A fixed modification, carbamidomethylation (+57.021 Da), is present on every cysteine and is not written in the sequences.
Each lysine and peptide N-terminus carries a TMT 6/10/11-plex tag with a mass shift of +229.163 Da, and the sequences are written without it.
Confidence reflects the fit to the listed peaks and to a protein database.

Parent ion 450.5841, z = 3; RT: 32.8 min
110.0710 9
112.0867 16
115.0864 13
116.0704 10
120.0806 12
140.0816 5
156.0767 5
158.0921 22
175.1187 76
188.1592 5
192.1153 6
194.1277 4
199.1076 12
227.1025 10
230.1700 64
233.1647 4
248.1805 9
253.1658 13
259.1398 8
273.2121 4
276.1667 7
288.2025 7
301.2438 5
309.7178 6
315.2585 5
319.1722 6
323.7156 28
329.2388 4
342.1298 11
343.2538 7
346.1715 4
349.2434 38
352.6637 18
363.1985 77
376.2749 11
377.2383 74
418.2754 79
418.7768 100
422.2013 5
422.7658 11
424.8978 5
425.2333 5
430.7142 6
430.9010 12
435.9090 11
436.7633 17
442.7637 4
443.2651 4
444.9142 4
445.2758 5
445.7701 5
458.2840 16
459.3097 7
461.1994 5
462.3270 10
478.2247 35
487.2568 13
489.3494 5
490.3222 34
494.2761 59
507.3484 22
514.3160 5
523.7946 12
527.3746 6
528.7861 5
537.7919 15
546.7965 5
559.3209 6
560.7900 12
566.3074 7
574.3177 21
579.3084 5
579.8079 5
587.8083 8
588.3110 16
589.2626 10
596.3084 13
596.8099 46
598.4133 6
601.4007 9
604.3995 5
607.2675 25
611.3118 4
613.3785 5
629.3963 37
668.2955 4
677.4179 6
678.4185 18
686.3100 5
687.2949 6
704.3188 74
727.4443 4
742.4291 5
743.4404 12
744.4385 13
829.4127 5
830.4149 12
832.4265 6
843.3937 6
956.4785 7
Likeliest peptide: FLRPEDSTR, probability 99%
Formula: C56[13C]4H97N16[15N]O18
Error: +0.2 ppm
Intensity explained: 56%
Observed mass: 1348.730 Da
Fragment assignments: 112.0867 is imm. R-NH3, 120.0806 is imm. F, 158.0921 is y1-NH3, 175.1187 is y1, 199.1076 is int(PE-CO), 227.1025 is int(PE), 230.1700 is tag ion, 259.1398 is y2-NH3, 276.1667 is y2, 323.7156 is b3++, 342.1298 is int(PED), 346.1715 is y3-NH3, 349.2434 is a1, 352.6637 is y6++, 363.1985 is y3, 377.2383 is b1, 422.2013 is y7-NH3++, 430.7142 is y7++, 436.7633 is b5++, 461.1994 is y4-NH3, 462.3270 is a2, 478.2247 is y4, 487.2568 is y8++, 490.3222 is b2, 494.2761 is b6++, 528.7861 is b7-H2O++, 537.7919 is b7++, 579.3084 is b8-H2O++, 579.8079 is b8-NH3++, 588.3110 is b8++, 589.2626 is y5-H2O, 607.2675 is y5, 629.3963 is b3-NH3, 686.3100 is y6-H2O, 687.2949 is y6-NH3, 704.3188 is y6, 843.3937 is y7-NH3, 956.4785 is y8-NH3

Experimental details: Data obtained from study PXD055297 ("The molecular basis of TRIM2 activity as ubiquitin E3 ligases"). Species in the dataset: Homo sapiens and Mus musculus. Conditions of this sample: method: TMT isobaric labelling, high pH reversed-phase fractionation, nanoLC-MS/MS DDA; fraction: fraction 11. Cleaved with trypsin. The peptide ions were fragmented by HCD.